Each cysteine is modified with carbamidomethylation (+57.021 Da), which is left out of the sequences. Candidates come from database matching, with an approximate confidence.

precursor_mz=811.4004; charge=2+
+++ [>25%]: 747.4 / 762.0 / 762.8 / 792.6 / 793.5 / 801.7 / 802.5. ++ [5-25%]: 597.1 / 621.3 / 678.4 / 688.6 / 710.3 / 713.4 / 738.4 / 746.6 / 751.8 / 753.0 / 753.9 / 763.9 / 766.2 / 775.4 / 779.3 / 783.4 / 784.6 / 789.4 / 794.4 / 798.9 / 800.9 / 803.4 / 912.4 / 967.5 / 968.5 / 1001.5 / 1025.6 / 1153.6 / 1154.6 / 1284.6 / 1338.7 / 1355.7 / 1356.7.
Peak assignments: y8 at 912.4, y9 +I at 1025.6, y11 +GA at 1153.6, y12 +M at 1284.6, y13 +A at 1355.7, y13^2+ at 678.4, y14^2+ +H at 747.4, b6 at 597.1, b7 +I at 710.3, b11 at 1154.6, y6-NH3 at 621.3, precursor-H2O^2+ at 802.5, y13 isotope at 1356.7
Interpretation: EHAMGAICNGIALHK - 0.99
PTMs: only the fixed ones
Theoretical neutral mass: 1620.7865 Da
From protein: transketolase (CHLRE_02g080200v5, A8IAN1)
Position in protein: 463-477
Organism: Chlamydomonas reinhardtii
Neutral mass: 1620.786 Da

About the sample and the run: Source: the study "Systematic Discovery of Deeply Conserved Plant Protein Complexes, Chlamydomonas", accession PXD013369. The origin of the sample is Chlamydomonas reinhardtii. Sample conditions: run type: fraction series; material: whole cells; fraction: 50. Enzyme used for proteolysis: trypsin. Dissociation method: CID. Fragment tolerance: 0.5 m/z.